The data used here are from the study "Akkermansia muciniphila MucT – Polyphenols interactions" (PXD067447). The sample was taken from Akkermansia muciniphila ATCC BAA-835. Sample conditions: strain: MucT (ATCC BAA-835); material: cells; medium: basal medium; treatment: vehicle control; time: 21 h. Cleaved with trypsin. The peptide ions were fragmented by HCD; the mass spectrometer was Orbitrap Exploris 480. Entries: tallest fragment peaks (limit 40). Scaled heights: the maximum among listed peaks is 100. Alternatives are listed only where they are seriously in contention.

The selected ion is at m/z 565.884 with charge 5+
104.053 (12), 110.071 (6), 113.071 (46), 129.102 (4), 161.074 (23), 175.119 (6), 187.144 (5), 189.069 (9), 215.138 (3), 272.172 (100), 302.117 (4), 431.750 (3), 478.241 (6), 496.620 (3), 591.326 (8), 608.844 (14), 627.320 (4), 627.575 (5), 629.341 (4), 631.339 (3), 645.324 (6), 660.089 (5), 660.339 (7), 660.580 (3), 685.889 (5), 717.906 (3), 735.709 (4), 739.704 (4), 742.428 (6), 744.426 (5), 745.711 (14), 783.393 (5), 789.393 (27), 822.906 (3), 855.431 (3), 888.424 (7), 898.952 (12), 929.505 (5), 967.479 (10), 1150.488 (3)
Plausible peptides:
* GMMSTIHSYTNDQRILDLPHKDPR | 0.90
Modifications: none
Calculated mass: 2824.3749 Da
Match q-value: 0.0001
Order taken from the database: G1-M2, M3-I6, H7-D12, Q13-D17, L18-D22
What each peak is: 104.053 -> imm(M), 110.071 -> imm(H), 161.074 -> a(2), 175.119 -> y(1), 187.144 -> int(TI-CO), 189.069 -> b(2), 215.138 -> int(TI), 272.172 -> y(2), 431.750 -> y(7)++, 478.241 -> int(PHKD), 496.620 -> y(12)+++, 735.709 -> y(18)+++, 744.426 -> y(12)++